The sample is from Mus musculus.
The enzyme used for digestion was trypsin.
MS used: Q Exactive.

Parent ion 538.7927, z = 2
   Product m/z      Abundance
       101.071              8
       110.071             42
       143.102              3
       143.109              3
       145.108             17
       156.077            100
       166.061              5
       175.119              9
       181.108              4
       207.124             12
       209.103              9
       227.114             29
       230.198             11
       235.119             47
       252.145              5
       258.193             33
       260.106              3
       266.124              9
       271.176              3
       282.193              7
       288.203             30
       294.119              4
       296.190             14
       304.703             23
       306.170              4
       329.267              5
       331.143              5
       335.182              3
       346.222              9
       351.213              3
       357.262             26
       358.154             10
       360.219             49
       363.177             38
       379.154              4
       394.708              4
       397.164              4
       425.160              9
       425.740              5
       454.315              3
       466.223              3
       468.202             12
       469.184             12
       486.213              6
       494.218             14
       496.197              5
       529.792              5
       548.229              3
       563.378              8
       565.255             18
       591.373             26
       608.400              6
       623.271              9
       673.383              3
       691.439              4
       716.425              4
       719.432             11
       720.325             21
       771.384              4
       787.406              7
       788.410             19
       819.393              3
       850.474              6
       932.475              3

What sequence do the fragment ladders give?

The precursor m/z of 538.7927 at charge 2+ translates to a neutral mass of 1075.571 Da.

y series | from C-terminus | start H2O + H+ (19.018):
y1 156.077: +137.059 = H
y2 227.114: +71.037 = A
y3 358.154: +131.040 = M
y4 486.213: +128.059 = Q
y5 623.271: +137.058 = H
y6 720.325: +97.054 = P
y7 819.393: +99.068 = V
Final y -> MH+: 257.19 = L/I with the terminal +144.10

b-ion ladder, read starting at the N-terminus, from a single proton (1.007):
b1 258.193: +257.186 = L/I with the terminal +144.10
b2 357.262: +99.069 = V
b3 454.315: +97.053 = P
b4 591.373: +137.058 = H
b5 719.432: +128.059 = Q
b6 850.474: +131.042 = M
Gap from the last b ion to MH+ - H2O: 208.09 = a gap consistent with A + H

The assignment is [iTRAQ4plex]-LVPHQMAH, and calculation gives its mass as 1075.572 Da. Caveat: nothing in these steps tells L from I.

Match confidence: confident, 99%
Identified fragments: 101.071 immonium Q | 110.071 immonium H | 145.108 cleaved tag | 156.077 y1 | 207.124 int PH-CO | 209.103 y2-H2O | 227.114 y2 | 230.198 a1 | 235.119 int PH | 258.193 b1 | 260.106 int QM | 266.124 int HQ | 296.190 b4++ | 329.267 a2 | 331.143 int QMA | 351.213 b5-H2O++ | 357.262 b2 | 358.154 y3 | 360.219 b5++ | 363.177 int PHQ | 397.164 int HQM | 425.740 b6++ | 454.315 b3 | 468.202 y4-H2O | 469.184 y4-NH3 | 486.213 y4 | 494.218 int PHQM | 529.792 precursor-H2O++ | 563.378 a4 | 565.255 int PHQMA | 591.373 b4 | 623.271 y5 | 691.439 a5 | 719.432 b5 | 720.325 y6 | 819.393 y7 | 850.474 b6